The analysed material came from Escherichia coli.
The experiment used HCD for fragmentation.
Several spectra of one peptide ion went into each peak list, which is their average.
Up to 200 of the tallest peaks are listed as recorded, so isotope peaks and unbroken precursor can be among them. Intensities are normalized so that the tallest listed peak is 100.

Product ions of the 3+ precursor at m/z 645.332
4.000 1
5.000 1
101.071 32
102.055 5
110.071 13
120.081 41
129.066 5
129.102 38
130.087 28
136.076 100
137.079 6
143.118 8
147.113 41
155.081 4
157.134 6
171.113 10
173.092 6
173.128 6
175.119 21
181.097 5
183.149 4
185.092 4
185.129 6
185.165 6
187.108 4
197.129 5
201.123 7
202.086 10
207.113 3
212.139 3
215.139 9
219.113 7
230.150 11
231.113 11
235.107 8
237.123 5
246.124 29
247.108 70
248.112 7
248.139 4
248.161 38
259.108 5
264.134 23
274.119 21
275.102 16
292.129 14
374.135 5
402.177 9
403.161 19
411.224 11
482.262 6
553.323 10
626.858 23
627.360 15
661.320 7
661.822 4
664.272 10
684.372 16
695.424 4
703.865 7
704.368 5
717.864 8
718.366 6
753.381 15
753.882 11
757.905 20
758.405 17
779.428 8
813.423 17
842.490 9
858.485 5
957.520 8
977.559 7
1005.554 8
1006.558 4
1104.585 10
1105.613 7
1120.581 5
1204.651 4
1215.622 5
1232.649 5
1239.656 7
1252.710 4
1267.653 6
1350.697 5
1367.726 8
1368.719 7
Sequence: QYQFDFGLRPSIAYTK
ID confidence: very strong, 99%
Modified residues: none; Theoretical neutral mass: 1932.9734 Da; Matched intensity: 67%; Protein match: Outer membrane porin F (ompF, P02931); Taxon: Escherichia coli; Order taken from the database: Q1-Y2, G7-R9, P10-I12
Matched peaks: 101.071 (a_1), 120.081 (imm(F)), 129.102 (y_1-H2O), 130.087 (y_1-NH3), 136.076 (imm(Y)), 137.079 (imm(Y) isotope), 143.118 (int. GL-CO), 147.113 (y_1), 157.134 (int. IA-CO), 171.113 (int. GL), 173.128 (int. SI-CO), 185.092 (int. PS), 185.129 (int. IA), 201.123 (int. SI), 207.113 (int. AY-CO), 230.150 (y_2-H2O), 235.107 (int. AY), 248.161 (y_2), 264.134 (a_2), 274.119 (b_2-H2O), 275.102 (b_2-NH3), 292.129 (b_2), 402.177 (b_3-H2O), 403.161 (b_3-NH3), 411.224 (y_3), 482.262 (y_4), 553.323 (y_10++), 626.858 (y_11++), 627.360 (y_11++ isotope), 661.320 (b_11-H2O++), 661.822 (b_11-H2O++ isotope), 664.272 (b_5-H2O), 684.372 (y_12++), 717.864 (b_12-H2O++), 718.366 (b_12-H2O++ isotope), 753.381 (b_13-H2O++), 753.882 (b_13-H2O++ isotope), 757.905 (y_13++), 758.405 (y_13++ isotope), 779.428 (y_7), 813.423 (y_14-NH3++), 1252.710 (y_11), 1350.697 (y_12-NH3), 1367.726 (y_12), 1368.719 (y_12 isotope)